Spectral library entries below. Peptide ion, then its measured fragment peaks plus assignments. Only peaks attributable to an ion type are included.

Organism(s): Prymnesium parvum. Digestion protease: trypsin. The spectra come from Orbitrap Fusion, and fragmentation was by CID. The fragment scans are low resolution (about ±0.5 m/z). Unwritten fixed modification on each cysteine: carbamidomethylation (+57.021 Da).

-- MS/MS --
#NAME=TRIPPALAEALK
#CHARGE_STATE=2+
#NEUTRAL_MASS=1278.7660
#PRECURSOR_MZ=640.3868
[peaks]
m/z=241.13 y=443 ion=b2-NH3
m/z=258.20 y=497 ion=b2
m/z=260.23 y=500 ion=y2
m/z=331.16 y=532 ion=y3
m/z=343.20 y=391 ion=a3
m/z=371.20 y=480 ion=b3
m/z=511.87 y=438 ion=y10++
m/z=631.84 y=999 ion=precursor-H2O++
m/z=632.33 y=840 ion=precursor-NH3++
m/z=636.33 y=287 ion=b6
m/z=749.57 y=279 ion=b7
m/z=909.64 y=457 ion=y9
m/z=949.57 y=328 ion=b9
m/z=1133.67 y=252 ion=b11
Assignment confidence: 99%